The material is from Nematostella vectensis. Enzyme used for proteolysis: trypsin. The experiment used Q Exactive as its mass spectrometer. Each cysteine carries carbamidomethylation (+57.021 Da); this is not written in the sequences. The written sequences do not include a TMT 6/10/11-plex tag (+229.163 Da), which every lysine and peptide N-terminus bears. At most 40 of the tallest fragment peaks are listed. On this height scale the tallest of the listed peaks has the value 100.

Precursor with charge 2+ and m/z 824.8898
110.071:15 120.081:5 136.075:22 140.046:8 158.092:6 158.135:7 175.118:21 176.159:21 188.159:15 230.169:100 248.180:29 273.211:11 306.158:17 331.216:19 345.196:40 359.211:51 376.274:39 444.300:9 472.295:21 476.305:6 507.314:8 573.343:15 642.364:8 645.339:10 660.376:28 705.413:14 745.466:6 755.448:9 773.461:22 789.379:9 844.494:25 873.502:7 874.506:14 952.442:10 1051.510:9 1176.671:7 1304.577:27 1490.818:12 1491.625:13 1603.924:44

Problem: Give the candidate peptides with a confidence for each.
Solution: N[Deamidated]SVEEYVYEMR (prob. 99%)

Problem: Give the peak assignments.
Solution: 175.118 -> y1; 306.158 -> y2; 1304.577 -> y10; 345.196 -> b1; 789.379 -> b5; 952.442 -> b6; 1051.510 -> b7; 158.092 -> y1-NH3; 136.075 -> Y immonium; 230.169 -> cleaved tag